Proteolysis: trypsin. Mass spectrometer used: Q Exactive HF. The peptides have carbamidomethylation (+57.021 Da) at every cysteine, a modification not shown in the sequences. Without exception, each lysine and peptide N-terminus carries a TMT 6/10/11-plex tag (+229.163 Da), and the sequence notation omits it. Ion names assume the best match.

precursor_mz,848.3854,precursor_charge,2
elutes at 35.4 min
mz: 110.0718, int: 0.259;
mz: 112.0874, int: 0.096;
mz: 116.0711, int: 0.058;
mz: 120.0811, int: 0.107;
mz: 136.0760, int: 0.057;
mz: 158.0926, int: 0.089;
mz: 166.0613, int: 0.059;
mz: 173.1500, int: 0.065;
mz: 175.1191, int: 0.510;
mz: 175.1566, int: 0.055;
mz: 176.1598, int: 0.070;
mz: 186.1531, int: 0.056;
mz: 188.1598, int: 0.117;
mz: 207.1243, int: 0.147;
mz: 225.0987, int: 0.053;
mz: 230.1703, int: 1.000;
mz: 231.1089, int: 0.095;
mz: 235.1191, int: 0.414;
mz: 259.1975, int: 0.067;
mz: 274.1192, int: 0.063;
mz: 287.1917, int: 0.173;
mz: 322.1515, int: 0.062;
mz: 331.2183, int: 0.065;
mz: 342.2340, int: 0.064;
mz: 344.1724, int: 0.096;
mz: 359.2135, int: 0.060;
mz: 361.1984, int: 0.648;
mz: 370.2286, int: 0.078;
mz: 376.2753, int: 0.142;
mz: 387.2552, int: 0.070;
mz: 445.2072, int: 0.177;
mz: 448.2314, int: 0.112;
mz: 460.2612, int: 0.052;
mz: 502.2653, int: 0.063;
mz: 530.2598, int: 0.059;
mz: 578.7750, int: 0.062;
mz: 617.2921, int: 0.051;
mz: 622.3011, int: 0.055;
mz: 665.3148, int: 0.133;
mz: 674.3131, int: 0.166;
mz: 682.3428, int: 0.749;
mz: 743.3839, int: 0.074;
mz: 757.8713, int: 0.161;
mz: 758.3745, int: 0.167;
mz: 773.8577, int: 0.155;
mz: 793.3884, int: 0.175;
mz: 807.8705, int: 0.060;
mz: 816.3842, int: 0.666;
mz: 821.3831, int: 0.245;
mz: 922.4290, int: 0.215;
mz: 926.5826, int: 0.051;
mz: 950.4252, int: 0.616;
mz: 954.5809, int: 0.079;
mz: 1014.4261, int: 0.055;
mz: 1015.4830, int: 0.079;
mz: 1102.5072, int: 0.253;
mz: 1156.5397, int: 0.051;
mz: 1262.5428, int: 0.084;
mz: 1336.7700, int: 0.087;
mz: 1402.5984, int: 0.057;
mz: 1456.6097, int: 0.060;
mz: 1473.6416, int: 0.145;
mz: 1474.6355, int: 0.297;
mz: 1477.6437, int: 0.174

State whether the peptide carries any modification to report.
Yes; oxidation on M2.

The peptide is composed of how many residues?
Number of residues: 12.

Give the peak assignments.
- H immonium, 110.0718
- R-NH3 immonium, 112.0874
- F immonium, 120.0811
- y1-NH3, 158.0926
- y1, 175.1191
- intact tag, 230.1703
- a1, 259.1975
- b1, 287.1917
- PHS internal, 322.1515
- y2-NH3, 344.1724
- y2, 361.1984
- b2-CH4SO, 370.2286
- y3, 448.2314
- b3-CH4SO, 530.2598
- b4-CH4SO, 617.2921
- y5-NH3, 665.3148
- b5-CH4SO, 674.3131
- y5, 682.3428
- precursor-CH4SO²⁺, 816.3842
- b6-CH4SO, 821.3831
- b7-CH4SO, 950.4252
- b7, 1014.4261
- y8, 1015.4830
- y9, 1102.5072
- y10, 1262.5428

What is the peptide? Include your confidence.
GM[+15.9949]CSGFEPHSWR
Confidence in the match: firm, 99%
Alternatives: nothing close

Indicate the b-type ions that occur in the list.
b1 and b7.